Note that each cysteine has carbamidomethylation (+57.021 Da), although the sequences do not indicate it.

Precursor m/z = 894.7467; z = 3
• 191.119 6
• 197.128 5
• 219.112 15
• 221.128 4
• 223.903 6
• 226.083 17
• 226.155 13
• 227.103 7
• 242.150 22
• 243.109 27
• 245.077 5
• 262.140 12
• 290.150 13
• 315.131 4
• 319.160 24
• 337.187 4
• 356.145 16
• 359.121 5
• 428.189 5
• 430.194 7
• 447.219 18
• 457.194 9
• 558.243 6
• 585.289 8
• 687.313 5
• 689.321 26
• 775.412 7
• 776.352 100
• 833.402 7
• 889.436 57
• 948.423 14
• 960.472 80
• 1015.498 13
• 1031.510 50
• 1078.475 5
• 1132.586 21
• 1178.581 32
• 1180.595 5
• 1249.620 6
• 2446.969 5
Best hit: KPEETTFDENQNAFAAISNQQGDK - 0.99
Mods: none | Theoretical neutral mass: 2681.2205 Da | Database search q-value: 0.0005 | From protein: Fucose-specific lectin (SMACR_08704, A0A8S8ZP26) | Protein's organism: Sordaria macrospora | Precursor neutral mass: 2681.218 Da | Order not shown by the fragments: K1-P2, E3-T5, T6-F7, E9-N12, N19-Q20, D23-K24
Identified fragments:
mz,ion
191.119,int(AF-CO)
219.112,int(AF)
226.155,b2
227.103,int(PE)
243.109,int(NQ)
245.077,int(DE)
262.140,y2
290.150,int(AFA)
319.160,y3
337.187,b3-H2O
356.145,int(PEE)
359.121,int(DEN)
428.189,int(NQNA)
430.194,y4-NH3
447.219,y4
457.194,int(PEET)
558.243,int(PEETT)
585.289,b5
689.321,y6
776.352,y7
833.402,b7
889.436,y8
948.423,b8
960.472,y9
1031.510,y10
1178.581,y11
1249.620,y12

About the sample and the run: Sampled organism(s): Sordaria macrospora. Recorded for this sample: material: mycelium, biotin affinity-enriched proteins; medium: Biomalt maize medium. Enzyme: trypsin. The mass spectrometer used for acquisition was Q Exactive HF. The peak lists were processed by MaxQuant, which moves fragments of known charge to their 1+ m/z.